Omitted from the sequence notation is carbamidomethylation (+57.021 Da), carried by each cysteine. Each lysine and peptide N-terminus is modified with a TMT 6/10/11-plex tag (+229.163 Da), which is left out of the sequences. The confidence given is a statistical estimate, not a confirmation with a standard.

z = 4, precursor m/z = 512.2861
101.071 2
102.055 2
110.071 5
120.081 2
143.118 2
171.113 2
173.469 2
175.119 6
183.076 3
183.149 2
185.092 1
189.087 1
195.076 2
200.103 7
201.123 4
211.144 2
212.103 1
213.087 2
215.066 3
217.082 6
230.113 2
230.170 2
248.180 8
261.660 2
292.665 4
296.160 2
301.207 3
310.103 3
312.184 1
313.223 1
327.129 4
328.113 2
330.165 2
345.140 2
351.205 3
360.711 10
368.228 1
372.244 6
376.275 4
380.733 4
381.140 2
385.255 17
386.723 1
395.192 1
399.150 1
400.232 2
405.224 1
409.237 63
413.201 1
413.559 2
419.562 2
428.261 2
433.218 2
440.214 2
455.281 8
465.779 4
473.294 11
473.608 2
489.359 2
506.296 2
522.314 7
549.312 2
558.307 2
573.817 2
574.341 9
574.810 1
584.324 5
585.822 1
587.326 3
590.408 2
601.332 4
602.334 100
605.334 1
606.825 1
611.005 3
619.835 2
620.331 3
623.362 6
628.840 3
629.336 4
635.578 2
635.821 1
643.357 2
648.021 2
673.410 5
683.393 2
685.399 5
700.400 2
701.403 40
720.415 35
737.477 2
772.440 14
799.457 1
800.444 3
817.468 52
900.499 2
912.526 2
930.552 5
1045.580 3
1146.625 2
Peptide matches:
* AATEVAQTDLPPTHPIR, 0.99
Monoisotopic mass: 2045.1108 Da
Mass error: +2.2 ppm
Cleavages seen: 15 of 16
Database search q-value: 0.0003
Protein match: Putative 14-3-3 protein (CTHT_0054410, G0SBQ5)
Observed mass: 2045.115 Da
Assignments: 602.334 -> b4, 409.237 -> y7²⁺, 817.468 -> y7, 701.403 -> b5, 720.415 -> y6, 385.255 -> y3, 772.440 -> b6, 473.294 -> b3, 360.711 -> y6²⁺, 574.341 -> a4, 455.281 -> b3-H2O, 522.314 -> y4, 200.103 -> internal-AQ, 175.119 -> y1, 217.082 -> internal-TD, 623.362 -> y5, 372.244 -> b2, 673.410 -> a5, 110.071 -> Imm-H, 930.552 -> y8, 584.324 -> b4-H2O, 629.336 -> y11-NH3²⁺, 465.779 -> y8²⁺, 327.129 -> internal-QTD-H2O, 800.444 -> y7-NH3, 301.207 -> b1, 1045.580 -> y9, 628.840 -> y11-H2O²⁺, 345.140 -> internal-QTD, 230.170 -> whole tag, 261.660 -> y4²⁺, 433.218 -> internal-PPTH, 573.817 -> y10²⁺, 102.055 -> Imm-E, 183.149 -> internal-LP-CO, 400.232 -> y7-H2O²⁺, 296.160 -> internal-PPT, 330.165 -> internal-TEV, 171.113 -> internal-VA, 143.118 -> internal-VA-CO, 900.499 -> b7, 230.113 -> internal-QT, 643.357 -> internal-PPTHPI, 101.071 -> Imm-Q, 1146.625 -> y10, 683.393 -> b5-H2O, 211.144 -> internal-LP, 368.228 -> y3-NH3, 212.103 -> internal-QT-H2O, 189.087 -> internal-TD-CO, 312.184 -> y5²⁺, 799.457 -> y7-H2O

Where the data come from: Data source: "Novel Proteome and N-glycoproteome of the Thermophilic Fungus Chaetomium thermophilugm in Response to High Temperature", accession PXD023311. The sample originates from Thermochaetoides thermophila. Sample conditions: strain: CGMCC 3.17990; material: mycelium; medium: CCM medium; time: 3 days growth; temperature: 30, 50 and 55 °C mixed in one TMT set; fraction: 13. The proteins were cleaved with trypsin. Note that the data were acquired on Q Exactive Plus with HCD fragmentation.